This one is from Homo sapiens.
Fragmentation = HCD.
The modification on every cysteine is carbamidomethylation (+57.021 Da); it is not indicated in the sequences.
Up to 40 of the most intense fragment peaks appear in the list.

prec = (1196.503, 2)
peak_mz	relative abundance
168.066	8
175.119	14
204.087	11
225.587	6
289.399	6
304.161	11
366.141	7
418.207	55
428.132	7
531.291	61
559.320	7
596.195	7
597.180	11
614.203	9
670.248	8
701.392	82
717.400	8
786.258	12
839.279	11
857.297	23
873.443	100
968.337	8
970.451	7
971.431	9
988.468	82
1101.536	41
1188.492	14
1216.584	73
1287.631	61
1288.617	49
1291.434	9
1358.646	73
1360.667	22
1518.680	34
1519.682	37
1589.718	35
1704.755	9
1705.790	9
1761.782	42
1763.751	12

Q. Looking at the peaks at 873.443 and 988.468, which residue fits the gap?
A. The match is aspartate (D): gap 115.025, residue mass 115.027.

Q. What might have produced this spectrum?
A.
  TDNNGEGDACAADIDGDGILNER (very high, 99%)

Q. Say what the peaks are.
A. y1 = 175.119 | y2 = 304.161 | y3 = 418.207 | y4 = 531.291 | y6 = 701.392 | y8 = 873.443 | y9 = 988.468 | y10 = 1101.536 | y11 = 1216.584 | y12 = 1287.631 | y13 = 1358.646 | y14 = 1518.680 | y15 = 1589.718 | y16 = 1704.755 | y17 = 1761.782 | b13 = 1291.434 | y9-H2O = 970.451 | y9-NH3 = 971.431 | b6-NH3 = 614.203 | b7-H2O = 670.248 | b8-NH3 = 786.258 | b9-NH3 = 857.297 | y14 isotope = 1519.682

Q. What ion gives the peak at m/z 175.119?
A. Peak at m/z 175.119, assigned y1: the last residue (R), charge 1+.